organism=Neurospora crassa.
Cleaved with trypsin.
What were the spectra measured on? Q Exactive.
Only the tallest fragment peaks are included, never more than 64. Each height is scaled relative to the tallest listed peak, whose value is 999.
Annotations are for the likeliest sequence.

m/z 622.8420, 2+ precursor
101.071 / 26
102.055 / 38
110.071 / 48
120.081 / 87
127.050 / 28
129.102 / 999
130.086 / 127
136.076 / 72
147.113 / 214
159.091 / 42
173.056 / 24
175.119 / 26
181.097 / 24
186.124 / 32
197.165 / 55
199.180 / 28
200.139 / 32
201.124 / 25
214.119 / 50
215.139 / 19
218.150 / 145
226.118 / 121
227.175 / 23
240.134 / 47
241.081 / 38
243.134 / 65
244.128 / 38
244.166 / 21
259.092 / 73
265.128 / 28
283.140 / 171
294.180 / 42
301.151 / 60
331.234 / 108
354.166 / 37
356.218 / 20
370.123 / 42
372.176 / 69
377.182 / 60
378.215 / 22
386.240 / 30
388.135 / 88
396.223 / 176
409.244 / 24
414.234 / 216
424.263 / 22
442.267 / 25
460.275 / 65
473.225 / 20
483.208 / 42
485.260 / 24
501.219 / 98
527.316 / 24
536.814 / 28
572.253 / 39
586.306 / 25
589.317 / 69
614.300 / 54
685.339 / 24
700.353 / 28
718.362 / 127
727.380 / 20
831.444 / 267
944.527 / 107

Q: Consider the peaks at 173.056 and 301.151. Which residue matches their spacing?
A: Subtraction gives 128.095, which matches the residue mass of lysine (K) (128.095).

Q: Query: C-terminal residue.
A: Residue: lysine (K).

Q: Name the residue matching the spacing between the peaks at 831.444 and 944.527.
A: Observed 113.083, residue mass 113.084, matched to leucine or isoleucine (L/I).

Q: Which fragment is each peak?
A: y1 (147.113); y2 (218.150); y3 (331.234); y4 (460.275); y5 (589.317); y6 (718.362); y7 (831.444); y8 (944.527); y9^2 (536.814); b2 (173.056); b3 (301.151); b4 (414.234); b5 (527.316); y1-18 (129.102); y1-17 (130.086); y2-18 (200.139); y2-17 (201.124); y4-18 (442.267); y6-18 (700.353); b3-18 (283.140); b4-18 (396.223); a4 (386.240); LI-28 internal (199.180); IE-28 internal (215.139); LI internal (227.175); EE-18 internal (241.081); IE internal (243.134); DK internal (244.128); EE internal (259.092); IEE-18 internal (354.166); LIE internal (356.218); EEE-18 internal (370.123); IEE internal (372.176); EEE internal (388.135); LIEE internal (485.260); IEEE internal (501.219); imm(E) (102.055)

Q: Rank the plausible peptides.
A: GDKLIEEELAK, 0.99

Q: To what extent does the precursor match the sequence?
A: Calc. m/z 622.8403, error +2.8 ppm.